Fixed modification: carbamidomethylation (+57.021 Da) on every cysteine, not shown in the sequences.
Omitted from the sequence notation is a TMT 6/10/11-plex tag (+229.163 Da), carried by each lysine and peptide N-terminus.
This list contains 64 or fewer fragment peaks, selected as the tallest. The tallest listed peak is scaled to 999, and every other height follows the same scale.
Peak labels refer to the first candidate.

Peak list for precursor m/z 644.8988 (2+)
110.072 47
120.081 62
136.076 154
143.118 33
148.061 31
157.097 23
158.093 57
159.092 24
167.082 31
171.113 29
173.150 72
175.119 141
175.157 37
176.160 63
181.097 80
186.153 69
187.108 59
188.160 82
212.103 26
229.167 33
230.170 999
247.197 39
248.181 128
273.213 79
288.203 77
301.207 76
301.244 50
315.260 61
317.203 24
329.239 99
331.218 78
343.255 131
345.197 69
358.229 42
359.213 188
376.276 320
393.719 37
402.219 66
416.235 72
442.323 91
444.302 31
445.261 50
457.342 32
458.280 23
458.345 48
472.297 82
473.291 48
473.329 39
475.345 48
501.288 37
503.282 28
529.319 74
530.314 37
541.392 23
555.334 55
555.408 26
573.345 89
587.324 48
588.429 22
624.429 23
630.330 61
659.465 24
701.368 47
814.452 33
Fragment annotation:
* 376.276 = y1 +K
* 475.345 = y2 +V
* 588.429 = y3 +L
* 659.465 = y4 +A
* 345.197 = b1 +D
* 402.219 = b2 +G
* 501.288 = b3 +V
* 630.330 = b4 +E
* 701.368 = b5 +A
* 814.452 = b6 +L
* 317.203 = a1
* 473.291 = a3
* 230.170 = whole tag
Top hit: DGVEALVK 0.99
Error: +2.1 ppm
Explained intensity: 37%
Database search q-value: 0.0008
Precursor neutral mass: 1287.783 Da

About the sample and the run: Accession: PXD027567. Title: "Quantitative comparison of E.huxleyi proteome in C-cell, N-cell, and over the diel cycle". The sample was taken from Emiliania huxleyi. Protease used: trypsin. The spectra come from Q Exactive HF, and fragmentation was by HCD.